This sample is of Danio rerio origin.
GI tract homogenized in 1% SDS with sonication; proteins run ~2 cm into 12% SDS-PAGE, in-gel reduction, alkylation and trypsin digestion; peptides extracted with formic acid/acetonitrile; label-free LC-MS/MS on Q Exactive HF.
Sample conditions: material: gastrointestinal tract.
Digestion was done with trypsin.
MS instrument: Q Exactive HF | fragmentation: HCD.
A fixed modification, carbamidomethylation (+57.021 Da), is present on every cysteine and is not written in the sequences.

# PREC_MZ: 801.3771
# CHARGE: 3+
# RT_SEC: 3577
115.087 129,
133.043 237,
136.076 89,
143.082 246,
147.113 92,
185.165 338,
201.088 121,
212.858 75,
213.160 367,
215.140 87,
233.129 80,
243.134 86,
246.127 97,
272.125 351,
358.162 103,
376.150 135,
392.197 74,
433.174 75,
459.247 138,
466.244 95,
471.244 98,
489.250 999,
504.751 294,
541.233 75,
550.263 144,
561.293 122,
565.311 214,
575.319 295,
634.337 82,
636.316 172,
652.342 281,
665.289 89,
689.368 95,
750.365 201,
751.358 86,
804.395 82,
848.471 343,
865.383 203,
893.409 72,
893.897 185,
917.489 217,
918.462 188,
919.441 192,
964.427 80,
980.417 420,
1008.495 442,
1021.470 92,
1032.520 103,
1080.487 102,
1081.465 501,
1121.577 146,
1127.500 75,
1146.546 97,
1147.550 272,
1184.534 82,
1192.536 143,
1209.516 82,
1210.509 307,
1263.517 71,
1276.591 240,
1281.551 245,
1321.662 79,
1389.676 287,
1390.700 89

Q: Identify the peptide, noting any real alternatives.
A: INTHVSPVCLAETN[+0.9840]DNFPGGMK
Estimated confidence: 95%

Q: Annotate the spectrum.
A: imm. C(cam) 133.043 | y1 147.113 | int. AE 201.088 | y4 392.197 | b4 466.244 | y5 489.250 | b9++ 504.751 | y10++ 541.233 | b10++ 561.293 | b5 565.311 | b6-H2O 634.337 | y6 636.316 | b6 652.342 | y7 750.365 | b8 848.471 | y8 865.383 | y9 980.417 | b9 1008.495 | y10 1081.465 | b10 1121.577 | y11 1210.509 | y12 1281.551 | b12 1321.662

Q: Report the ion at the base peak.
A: The ion at m/z 489.250 is y5, corresponding to the last 5 residues (PGGMK), charge 1+.

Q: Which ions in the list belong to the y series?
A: y1, y4, y5, y6, y7, y8, y9, y10, y11 and y12.

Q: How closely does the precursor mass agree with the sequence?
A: Theory gives m/z 801.3754; the error is then +2.2 ppm.